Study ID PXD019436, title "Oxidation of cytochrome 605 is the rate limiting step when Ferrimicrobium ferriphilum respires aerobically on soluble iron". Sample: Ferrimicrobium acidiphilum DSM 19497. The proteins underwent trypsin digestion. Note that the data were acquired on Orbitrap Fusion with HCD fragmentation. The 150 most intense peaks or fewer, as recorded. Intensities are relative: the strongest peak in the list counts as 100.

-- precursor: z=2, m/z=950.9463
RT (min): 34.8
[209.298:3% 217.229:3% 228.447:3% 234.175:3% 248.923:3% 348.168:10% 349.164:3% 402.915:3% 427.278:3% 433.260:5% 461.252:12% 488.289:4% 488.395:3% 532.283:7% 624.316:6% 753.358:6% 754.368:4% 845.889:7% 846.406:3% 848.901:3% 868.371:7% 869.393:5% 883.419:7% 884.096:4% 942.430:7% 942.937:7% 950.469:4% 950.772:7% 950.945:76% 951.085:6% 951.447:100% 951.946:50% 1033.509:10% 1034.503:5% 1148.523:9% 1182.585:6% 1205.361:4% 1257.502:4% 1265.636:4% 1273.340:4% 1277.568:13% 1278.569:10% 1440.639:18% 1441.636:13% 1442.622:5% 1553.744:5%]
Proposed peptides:
  [Gln->pyro-Glu]-QVHLYEDGEAMIQQTR, highly likely, 90%
Modified residues: cyclisation to pyroglutamate on the N-terminus; Precursor error: -0.2 ppm; Matched intensity: 79%; Bond coverage: 7 of 15; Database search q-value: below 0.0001; Organism: Ferrimicrobium acidiphilum; Precursor neutral mass: 1899.878 Da; Order not fixed by the main ion series: Q1-V2, G8-I12, Q13-R16
Fragment ions:
ion	m/z
b3+	348.168
b4+	461.252
y4+	532.283
b5+	624.316
b6+	753.358
b6+ isotope	754.368
y14++	845.889
b7+	868.371
precursor-NH3++	942.430
precursor-NH3++ isotope	942.937
precursor++	950.945
precursor++ isotope	951.447
precursor++ 2nd isotope	951.946
y9+	1033.509
y9+ isotope	1034.503
y10+	1148.523
y11+	1277.568
y11+ isotope	1278.569
y12+	1440.639
y12+ isotope	1441.636
y13+	1553.744